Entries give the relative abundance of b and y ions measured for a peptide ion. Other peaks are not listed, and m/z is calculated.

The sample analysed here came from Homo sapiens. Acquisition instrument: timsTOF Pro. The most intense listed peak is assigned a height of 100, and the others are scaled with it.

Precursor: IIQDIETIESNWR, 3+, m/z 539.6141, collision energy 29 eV
355.234 43 b3
361.198 47 y2
470.261 95 b4
475.241 68 y3
562.273 100 y4
583.345 73 b5
691.316 78 y5
712.388 27 b6
804.400 55 y6
813.435 26 b7
905.448 70 y7
1034.490 39 y8
1262.601 15 y10

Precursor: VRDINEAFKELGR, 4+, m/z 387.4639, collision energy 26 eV
232.140 61 y2
256.177 100 b2
345.224 52 y3
371.204 75 b3
473.243 95 b8²⁺
474.267 61 y4
484.288 30 b4
598.331 41 b5
602.362 72 y5
749.430 34 y6

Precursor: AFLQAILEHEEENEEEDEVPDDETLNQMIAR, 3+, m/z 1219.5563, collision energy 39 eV
246.156 76 y2
332.197 34 b3
359.240 32 y3
460.255 32 b4
490.281 50 y4
531.293 17 b5
618.339 45 y5
644.377 34 b6
701.835 100 y12²⁺
732.382 23 y6
751.369 48 y13²⁺
757.461 21 b7
815.891 37 y14²⁺
845.466 25 y7
886.503 13 b8
891.913 41 b15²⁺
937.925 42 y16²⁺
946.514 24 y8
1013.947 37 b17²⁺
1066.968 35 y18²⁺
1078.469 27 b18²⁺
1128.003 57 b19²⁺
1190.583 20 y10
1402.663 40 y12
1524.733 12 b13

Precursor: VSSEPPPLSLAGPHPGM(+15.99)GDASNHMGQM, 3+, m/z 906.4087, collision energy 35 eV
403.182 100 b4
685.359 73 b14²⁺
804.313 67 y7
807.425 47 b8
1126.524 43 b23²⁺
1158.022 54 y23²⁺

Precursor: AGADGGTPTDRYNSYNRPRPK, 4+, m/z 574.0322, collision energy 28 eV
497.319 59 y4
509.283 8 y8²⁺
530.221 8 b7
647.836 46 y10²⁺
725.887 100 y11²⁺
882.450 64 y14²⁺
1047.509 61 y18²⁺